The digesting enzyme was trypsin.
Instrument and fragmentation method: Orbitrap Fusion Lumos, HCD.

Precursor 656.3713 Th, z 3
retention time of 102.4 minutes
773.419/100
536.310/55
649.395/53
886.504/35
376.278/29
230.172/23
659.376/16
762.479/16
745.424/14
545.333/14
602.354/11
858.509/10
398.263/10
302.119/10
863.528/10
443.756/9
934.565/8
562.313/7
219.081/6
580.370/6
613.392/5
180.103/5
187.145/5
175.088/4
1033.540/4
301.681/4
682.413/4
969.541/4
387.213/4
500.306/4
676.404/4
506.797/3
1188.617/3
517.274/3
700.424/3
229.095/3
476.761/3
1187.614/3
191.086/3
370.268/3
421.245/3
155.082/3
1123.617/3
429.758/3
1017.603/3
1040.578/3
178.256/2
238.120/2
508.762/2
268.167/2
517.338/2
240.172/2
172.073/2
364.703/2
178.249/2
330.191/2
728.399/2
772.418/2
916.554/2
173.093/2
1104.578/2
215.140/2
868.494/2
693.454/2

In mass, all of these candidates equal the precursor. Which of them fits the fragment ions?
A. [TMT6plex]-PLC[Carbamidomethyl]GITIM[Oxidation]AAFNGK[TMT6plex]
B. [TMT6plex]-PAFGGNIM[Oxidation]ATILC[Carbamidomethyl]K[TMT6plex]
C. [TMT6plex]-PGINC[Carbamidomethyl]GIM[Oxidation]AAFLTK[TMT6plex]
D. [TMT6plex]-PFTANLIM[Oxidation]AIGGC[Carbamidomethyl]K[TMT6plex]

[TMT6plex]-PAFGGNIM[Oxidation]ATILC[Carbamidomethyl]K[TMT6plex] (B).

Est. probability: 99%
Annotation:
  155.082 int(AT-H2O)
  172.073 int(GN)
  173.093 int(AT)
  187.145 int(TI-CO)
  191.086 int(M[Oxidation]A-CO)
  215.140 int(TI)
  219.081 int(M[Oxidation]A)
  229.095 int(GGN)
  230.172 whole tag
  370.268 a2
  376.278 y1
  398.263 b2
  517.338 a3
  536.310 y2
  545.333 b3
  602.354 b4
  649.395 y3
  659.376 b5
  745.424 a6
  762.479 y4
  773.419 b6
  858.509 a7
  863.528 y5
  868.494 b7-H2O
  886.504 b7
  916.554 y6-H2O
  934.565 y6
  969.541 b8-CH4SO
  1017.603 y7-CH4SO
  1033.540 b8
  1040.578 b9-CH4SO
  1104.578 b9
  1187.614 b10-H2O
  1188.617 b10-H2O M+1